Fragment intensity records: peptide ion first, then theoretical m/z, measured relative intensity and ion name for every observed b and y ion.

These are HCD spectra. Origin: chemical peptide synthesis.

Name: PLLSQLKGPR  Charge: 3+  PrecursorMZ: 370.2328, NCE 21
175.12 1 y1
211.14 13 b2
229.15 2 y4^2+
272.17 1 y2
285.69 2 y5^2+
324.23 2 b3
329.19 18 y3
349.72 2 y6^2+
393.24 22 y7^2+
411.26 1 b4
449.78 100 y8^2+
457.29 10 y4
506.32 75 y9^2+
539.32 5 b5
570.37 5 y5
652.40 1 b6
698.43 2 y6
785.46 8 y7

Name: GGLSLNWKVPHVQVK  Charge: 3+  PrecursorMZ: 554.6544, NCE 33
115.05 6 b2
147.11 11 y1
228.13 25 b3
246.18 8 y2
305.69 5 y5^2+
315.17 26 b4
354.21 24 y6^2+
374.24 13 y3
403.75 4 y7^2+
428.25 2 b5
428.74 1 b8^2+
467.80 6 y8^2+
473.31 15 y4
560.83 14 y9^2+
595.33 13 b11^2+
610.37 15 y5
617.86 32 y10^2+
644.86 7 b12^2+
674.40 19 y11^2+
707.42 100 y6
708.89 6 b13^2+
717.91 64 y12^2+
758.43 1 b14^2+
774.46 6 y13^2+
806.49 29 y7
856.47 2 b8
934.58 18 y8
955.54 4 b9
1120.66 5 y9
1189.65 1 b11
1234.71 2 y10

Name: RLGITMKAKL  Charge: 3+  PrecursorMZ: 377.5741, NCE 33
132.10 18 y1
260.20 25 y2
270.19 9 b2
271.18 2 b5^2+
295.69 2 y5^2+
327.21 100 b3
331.23 17 y3
436.26 7 b8^2+
440.30 59 b4
459.33 26 y4
500.31 3 b9^2+
541.35 26 b5
590.37 11 y5
672.39 12 b6
691.42 7 y6
800.48 12 b7
871.52 5 b8

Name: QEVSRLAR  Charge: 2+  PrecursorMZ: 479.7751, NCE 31
175.12 37 y1
246.16 6 y2
258.11 23 b2
351.22 20 y6^2+
359.24 8 y3
392.72 100 b7^2+
415.75 5 y7^2+
701.44 4 y6
784.43 36 b7

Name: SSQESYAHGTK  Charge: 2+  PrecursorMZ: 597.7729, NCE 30
147.11 45 y1
175.07 27 b2
248.16 4 y2
303.13 10 b3
305.18 32 y3
382.19 2 y7^2+
432.17 9 b4
442.24 36 y4
510.74 29 y9^2+
513.28 34 y5
554.26 21 y10^2+
676.34 27 y6
763.37 100 y7
890.36 5 b8
892.42 97 y8
947.39 4 b9
1020.47 24 y9

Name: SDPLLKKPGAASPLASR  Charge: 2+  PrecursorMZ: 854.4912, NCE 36
175.12 6 y1
300.12 20 b3
413.20 18 b4
463.76 2 y10^2+
526.29 12 b5
527.80 2 y11^2+
543.32 4 y5
630.36 2 y6
701.39 2 y7
753.46 5 y15^2+
782.48 2 b7
829.45 6 y9
926.51 100 y10
1054.60 25 y11
1182.70 17 y12
1295.78 5 y13
1408.86 1 y14

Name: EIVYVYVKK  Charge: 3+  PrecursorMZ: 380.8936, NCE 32
147.11 30 y1
187.64 1 y3^2+
243.13 10 b2
269.17 5 y4^2+
275.21 87 y2
318.71 7 y5^2+
342.20 5 b3
374.28 43 y3
400.24 10 y6^2+
449.77 3 y7^2+
505.27 1 b4
537.34 100 y4
636.41 64 y5
799.47 25 y6
898.54 1 y7

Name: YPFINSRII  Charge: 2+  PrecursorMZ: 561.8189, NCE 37
132.10 1 y1
245.19 1 y2
261.12 15 b2
401.29 2 y3
408.19 5 b3
480.29 11 y8^2+
488.32 11 y4
521.28 1 b4
602.36 63 y5
715.45 77 y6
862.51 100 y7
878.45 1 b7
959.57 26 y8

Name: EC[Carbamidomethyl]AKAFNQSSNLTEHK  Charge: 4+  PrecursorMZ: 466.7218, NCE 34
147.11 61 y1
257.63 6 y4^2+
284.17 58 y2
290.08 8 b2
314.18 8 y5^2+
371.20 7 y6^2+
413.21 24 y3
414.71 13 y7^2+
458.23 27 y8^2+
514.26 100 y4
627.35 31 y5
741.39 21 y6
828.42 17 y7
915.45 15 y8
949.42 5 b8